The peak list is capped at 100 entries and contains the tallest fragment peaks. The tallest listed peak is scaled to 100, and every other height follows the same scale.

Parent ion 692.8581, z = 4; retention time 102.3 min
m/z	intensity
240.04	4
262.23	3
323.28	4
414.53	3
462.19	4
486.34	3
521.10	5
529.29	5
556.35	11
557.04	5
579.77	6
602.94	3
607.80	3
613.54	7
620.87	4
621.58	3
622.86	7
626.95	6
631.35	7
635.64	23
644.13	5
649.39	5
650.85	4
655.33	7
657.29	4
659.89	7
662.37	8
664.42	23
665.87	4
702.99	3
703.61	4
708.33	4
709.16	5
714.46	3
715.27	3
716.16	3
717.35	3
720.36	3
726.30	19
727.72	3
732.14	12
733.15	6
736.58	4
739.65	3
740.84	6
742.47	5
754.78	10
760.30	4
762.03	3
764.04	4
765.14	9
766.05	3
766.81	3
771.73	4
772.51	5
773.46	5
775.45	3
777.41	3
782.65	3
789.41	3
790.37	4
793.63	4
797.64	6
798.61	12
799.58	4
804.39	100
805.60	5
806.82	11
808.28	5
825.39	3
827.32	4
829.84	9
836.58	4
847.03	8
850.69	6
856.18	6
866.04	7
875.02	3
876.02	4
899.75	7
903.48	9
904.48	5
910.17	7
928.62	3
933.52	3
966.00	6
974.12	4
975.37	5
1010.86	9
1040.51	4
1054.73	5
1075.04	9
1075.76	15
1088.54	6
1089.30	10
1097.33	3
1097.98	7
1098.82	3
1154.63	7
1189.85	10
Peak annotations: y2 +KD (262.23), y4 +AE (462.19), y6 +SI (662.37), y7 +Q (790.37), y8 +L (903.48), y10 2+ +AH (556.35), y14 2+ (806.82), y21 3+ (804.39), b13 2+ (765.14), b14 2+ +E (829.84), b19 3+ (732.14), b21 2+ +IA (1189.85), y19-NH3 2+ or y19-H2O 2+ (1075.04), y8 M+1 (904.48)
Candidate: DDKPFRVLSVEEIEAHLQSIAEKD, probability 99%
PTMs: none; Chemical formula: C121H194N32O42; Error: +0.2 ppm; Matched intensity: 30%; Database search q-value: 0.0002; Source protein: Probable proteasome subunit alpha type-1 (SPBC646.16, O94517); Neutral mass: 2767.403 Da; Residues whose order the peaks leave open: D1-K3, P4-V10, E11-I13, A15-H16, K23-D24

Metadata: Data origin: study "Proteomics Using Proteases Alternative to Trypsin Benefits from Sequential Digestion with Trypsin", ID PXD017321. The origin of the sample is Schizosaccharomyces pombe OY26. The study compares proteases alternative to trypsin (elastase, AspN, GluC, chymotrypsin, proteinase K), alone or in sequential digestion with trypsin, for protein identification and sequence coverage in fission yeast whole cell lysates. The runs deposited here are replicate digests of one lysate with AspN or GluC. Recorded for this sample: strain: oy26; material: whole cell lysate; extract: in-gel digest with AspN. Proteolysis was carried out with Asp-N. Fragmentation was carried out by CID, with LTQ Orbitrap Elite as the instrument. Fragments were measured at unit resolution, so match them within 0.5 m/z.